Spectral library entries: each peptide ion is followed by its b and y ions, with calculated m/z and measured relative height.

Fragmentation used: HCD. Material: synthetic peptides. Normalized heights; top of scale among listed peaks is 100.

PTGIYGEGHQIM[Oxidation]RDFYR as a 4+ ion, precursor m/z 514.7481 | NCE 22
mz[199.108]=18 = b(2)+
mz[369.213]=6 = b(4)+
mz[427.877]=6 = y(9)+++
mz[446.884]=20 = y(10)+++
mz[456.714]=5 = b(9)++
mz[486.238]=2 = b(13)+++
mz[508.753]=2 = y(7)++
mz[508.905]=8 = y(12)+++
mz[532.277]=2 = b(5)+
mz[563.260]=26 = y(13)+++
mz[572.782]=14 = y(8)++
mz[600.954]=5 = y(14)+++
mz[619.962]=100 = y(15)+++
mz[641.311]=8 = y(9)++
mz[653.644]=80 = y(16)+++
mz[669.822]=6 = y(10)++
mz[718.341]=5 = b(7)+
mz[762.854]=10 = y(12)++
mz[844.386]=13 = y(13)++

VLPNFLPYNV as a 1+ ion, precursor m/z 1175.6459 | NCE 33
mz[213.160]=5 = b(2)+
mz[232.129]=28 = y(2)+
mz[395.193]=12 = y(3)+
mz[492.245]=100 = y(4)+
mz[571.324]=54 = b(5)+
mz[605.329]=17 = y(5)+
mz[684.408]=11 = b(6)+
mz[963.493]=5 = y(8)+
mz[1076.578]=4 = y(9)+

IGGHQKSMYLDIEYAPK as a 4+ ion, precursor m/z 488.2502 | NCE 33
mz[147.113]=14 = y(1)+
mz[171.113]=1 = b(2)+
mz[228.134]=1 = b(3)+
mz[239.637]=3 = y(4)++
mz[244.166]=100 = y(2)+
mz[315.203]=22 = y(3)+
mz[354.693]=1 = b(7)++
mz[360.700]=1 = y(6)++
mz[365.193]=6 = b(4)+
mz[420.213]=4 = b(8)++
mz[478.266]=32 = y(4)+
mz[493.252]=10 = b(5)+
mz[501.745]=12 = b(9)++
mz[558.287]=4 = b(10)++
mz[607.309]=29 = y(5)+
mz[615.800]=28 = b(11)++
mz[621.347]=5 = b(6)+
mz[672.342]=3 = b(12)++
mz[708.379]=3 = b(7)+
mz[720.393]=7 = y(6)+
mz[729.371]=1 = y(12)++
mz[835.420]=6 = y(7)+
mz[839.419]=7 = b(8)+
mz[1002.483]=5 = b(9)+
mz[1230.594]=4 = b(11)+

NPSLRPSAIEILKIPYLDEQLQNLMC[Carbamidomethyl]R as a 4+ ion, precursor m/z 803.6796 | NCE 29
mz[175.119]=45 = y(1)+
mz[212.103]=14 = b(2)+
mz[335.150]=40 = y(2)+
mz[466.190]=66 = y(3)+
mz[468.767]=9 = b(9)++
mz[533.288]=33 = b(10)++
mz[568.320]=10 = b(5)+
mz[579.274]=38 = y(4)+
mz[589.830]=21 = b(11)++
mz[646.372]=17 = b(12)++
mz[693.317]=100 = y(5)+
mz[710.420]=12 = b(13)++
mz[717.400]=9 = b(19)+++
mz[766.962]=33 = b(14)++
mz[821.376]=99 = y(6)+
mz[878.481]=12 = b(23)+++
mz[897.020]=17 = b(16)++
mz[934.460]=47 = y(7)+
mz[953.562]=22 = b(17)++
mz[1011.075]=20 = b(18)++
mz[1017.529]=7 = y(16)++
mz[1062.518]=23 = y(8)+
mz[1065.569]=28 = b(10)+
mz[1075.596]=23 = b(19)++
mz[1139.626]=22 = b(20)++
mz[1178.653]=18 = b(11)+
mz[1291.737]=22 = b(12)+